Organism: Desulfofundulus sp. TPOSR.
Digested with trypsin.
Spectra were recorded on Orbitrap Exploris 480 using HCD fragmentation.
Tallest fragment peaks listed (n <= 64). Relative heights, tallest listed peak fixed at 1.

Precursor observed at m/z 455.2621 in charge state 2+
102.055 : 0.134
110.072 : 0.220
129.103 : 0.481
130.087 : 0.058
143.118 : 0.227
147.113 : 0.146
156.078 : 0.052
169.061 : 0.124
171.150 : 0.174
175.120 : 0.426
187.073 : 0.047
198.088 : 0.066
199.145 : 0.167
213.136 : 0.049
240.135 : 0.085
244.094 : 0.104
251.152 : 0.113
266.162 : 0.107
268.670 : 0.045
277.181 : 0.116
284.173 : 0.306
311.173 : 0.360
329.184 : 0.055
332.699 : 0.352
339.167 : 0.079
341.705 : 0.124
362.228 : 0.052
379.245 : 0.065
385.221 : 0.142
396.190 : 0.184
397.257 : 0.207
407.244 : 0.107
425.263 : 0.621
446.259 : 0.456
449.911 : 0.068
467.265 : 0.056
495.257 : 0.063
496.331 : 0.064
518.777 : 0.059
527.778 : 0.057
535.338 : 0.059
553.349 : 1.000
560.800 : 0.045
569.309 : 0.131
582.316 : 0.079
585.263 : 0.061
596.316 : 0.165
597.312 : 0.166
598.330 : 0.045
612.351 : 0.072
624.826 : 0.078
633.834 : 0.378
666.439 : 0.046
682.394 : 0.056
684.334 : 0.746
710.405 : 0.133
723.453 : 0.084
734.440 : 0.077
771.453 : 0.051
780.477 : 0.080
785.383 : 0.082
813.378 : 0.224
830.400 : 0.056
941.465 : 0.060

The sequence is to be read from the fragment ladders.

The precursor ion (m/z 455.2621, charge 2+) has a neutral mass of 908.510 Da.

Take water plus a proton (19.018) as the start and read the y series from the C-terminus:
y1 147.113: +128.095 = K
y2 284.173: +137.060 = H
y3 397.257: +113.084 = L/I
y4 496.331: +99.074 = V
y5 553.349: +57.018 = G
y6 666.439: +113.090 = L/I
y7 723.453: +57.014 = G
y8 780.477: +57.024 = G
Remaining mass between the last y ion and MH+: 129.04 = E

The b ladder begins at 1.007 (a proton) and is read from the N-terminus:
b ion 187.073: +186.066 = a gap that could be W, or A + D, or E + G
b ion 244.094: +57.021 = G

The assignment is EGGIGVIHK, and calculation gives its mass as 908.508 Da. These steps cannot tell L from I.

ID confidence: near certain
Fragment matches: 553.349: y5 | 129.103: y1-H2O | 446.259: precursor-H2O^2 | 284.173: y2 | 110.072: imm. H | 397.257: y3 | 396.190: b5-H2O | 147.113: y1 | 102.055: a1 | 169.061: b2-H2O | 277.181: y5^2 | 407.244: GVIH internal | 266.162: y2-H2O | 244.094: b3 | 723.453: y7 | 780.477: y8 | 339.167: b4-H2O | 379.245: y3-H2O | 496.331: y4 | 495.257: b6-H2O | 130.087: y1-NH3 | 362.228: y7^2 | 187.073: b2 | 666.439: y6 | 268.670: y5-NH3^2